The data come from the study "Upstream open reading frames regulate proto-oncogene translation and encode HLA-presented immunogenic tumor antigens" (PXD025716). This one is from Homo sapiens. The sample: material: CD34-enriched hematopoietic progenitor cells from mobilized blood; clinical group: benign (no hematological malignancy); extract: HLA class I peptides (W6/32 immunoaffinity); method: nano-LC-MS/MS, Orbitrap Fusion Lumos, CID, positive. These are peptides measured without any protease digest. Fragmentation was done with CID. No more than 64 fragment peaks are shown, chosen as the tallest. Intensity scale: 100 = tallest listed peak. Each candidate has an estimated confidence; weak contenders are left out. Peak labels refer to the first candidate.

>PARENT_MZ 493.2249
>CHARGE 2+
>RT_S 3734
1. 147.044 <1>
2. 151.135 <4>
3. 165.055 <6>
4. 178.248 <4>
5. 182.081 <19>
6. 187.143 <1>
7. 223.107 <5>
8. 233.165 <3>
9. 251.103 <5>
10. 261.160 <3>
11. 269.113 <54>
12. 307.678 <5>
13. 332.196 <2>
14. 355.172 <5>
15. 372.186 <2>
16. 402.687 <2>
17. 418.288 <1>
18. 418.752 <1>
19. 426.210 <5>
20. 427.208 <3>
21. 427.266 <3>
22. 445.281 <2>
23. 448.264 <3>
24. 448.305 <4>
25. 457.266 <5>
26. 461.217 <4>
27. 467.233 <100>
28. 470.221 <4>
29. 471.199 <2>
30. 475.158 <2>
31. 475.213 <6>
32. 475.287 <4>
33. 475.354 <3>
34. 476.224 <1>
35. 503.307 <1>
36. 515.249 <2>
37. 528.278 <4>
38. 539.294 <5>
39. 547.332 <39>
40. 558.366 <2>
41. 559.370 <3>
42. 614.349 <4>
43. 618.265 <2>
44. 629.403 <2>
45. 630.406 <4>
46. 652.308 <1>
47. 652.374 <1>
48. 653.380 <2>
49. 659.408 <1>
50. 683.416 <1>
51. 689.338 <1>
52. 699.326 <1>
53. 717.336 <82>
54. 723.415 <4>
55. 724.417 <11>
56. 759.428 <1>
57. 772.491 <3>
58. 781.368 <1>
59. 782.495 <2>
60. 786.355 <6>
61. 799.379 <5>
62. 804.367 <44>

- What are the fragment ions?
  182.081 y1 | 251.103 y2-H2O | 269.113 y2 | 402.687 b7²⁺ | 471.199 b4 | 515.249 y4 | 618.265 b5 | 652.308 y5 | 689.338 a6 | 699.326 b6-H2O | 717.336 b6 | 781.368 y6-H2O | 786.355 b7-H2O | 799.379 y6 | 804.367 b7

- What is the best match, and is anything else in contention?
  1. DAFHFVSY 0.99
Likely interfering peptide: FLALLAGAHA, charge 2, m/z 492.29; its peaks: 261.160 b2 | 332.196 b3 | 355.172 y4 | 426.210 y5 | 445.281 b4 | 539.294 y6 | 558.366 b5 | 629.403 b6 | 652.374 y7 | 723.415 y8